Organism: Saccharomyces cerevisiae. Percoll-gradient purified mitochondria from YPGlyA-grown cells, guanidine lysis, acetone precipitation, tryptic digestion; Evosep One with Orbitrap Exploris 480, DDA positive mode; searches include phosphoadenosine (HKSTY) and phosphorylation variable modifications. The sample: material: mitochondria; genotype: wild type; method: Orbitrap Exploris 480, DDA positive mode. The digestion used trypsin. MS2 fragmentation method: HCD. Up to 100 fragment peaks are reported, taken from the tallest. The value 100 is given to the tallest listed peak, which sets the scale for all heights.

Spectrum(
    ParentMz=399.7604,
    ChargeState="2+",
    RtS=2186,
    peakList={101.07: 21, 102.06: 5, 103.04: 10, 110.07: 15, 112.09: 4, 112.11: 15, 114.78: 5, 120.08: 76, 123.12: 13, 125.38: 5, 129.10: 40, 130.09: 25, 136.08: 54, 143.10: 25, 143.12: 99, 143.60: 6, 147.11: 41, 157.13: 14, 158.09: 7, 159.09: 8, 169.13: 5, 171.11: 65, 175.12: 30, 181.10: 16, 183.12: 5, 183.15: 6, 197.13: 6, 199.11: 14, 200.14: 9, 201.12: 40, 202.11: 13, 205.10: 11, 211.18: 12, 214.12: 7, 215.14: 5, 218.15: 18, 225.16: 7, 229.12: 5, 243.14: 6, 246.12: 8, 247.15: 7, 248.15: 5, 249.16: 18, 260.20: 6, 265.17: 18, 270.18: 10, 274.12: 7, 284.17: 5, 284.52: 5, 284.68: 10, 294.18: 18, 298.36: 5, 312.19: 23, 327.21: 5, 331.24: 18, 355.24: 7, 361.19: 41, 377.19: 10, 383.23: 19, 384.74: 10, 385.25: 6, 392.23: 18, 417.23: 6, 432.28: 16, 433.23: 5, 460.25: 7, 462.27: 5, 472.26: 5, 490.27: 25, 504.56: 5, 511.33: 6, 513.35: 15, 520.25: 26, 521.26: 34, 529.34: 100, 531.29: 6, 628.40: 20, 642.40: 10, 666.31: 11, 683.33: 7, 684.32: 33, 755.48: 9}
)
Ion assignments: 147.11 (y1), 218.15 (y2), 331.24 (y3), 432.28 (y4), 529.34 (y5), 265.17 (y5^2), 628.40 (y6), 171.11 (b2), 270.18 (b3), 129.10 (y1-H2O), 130.09 (y1-NH3), 200.14 (y2-H2O), 201.12 (y2-NH3), 511.33 (y5-H2O), 143.12 (a2), 294.18 (int(PTL-H2O)), 312.19 (int(PTL)), 383.23 (int(PTLA))
Peptide call: GLVPTLAK - very strong
Modifications: none
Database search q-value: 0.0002
Organism: Saccharomyces cerevisiae
Measured neutral mass: 797.506 Da
Order taken from the database: G1-L2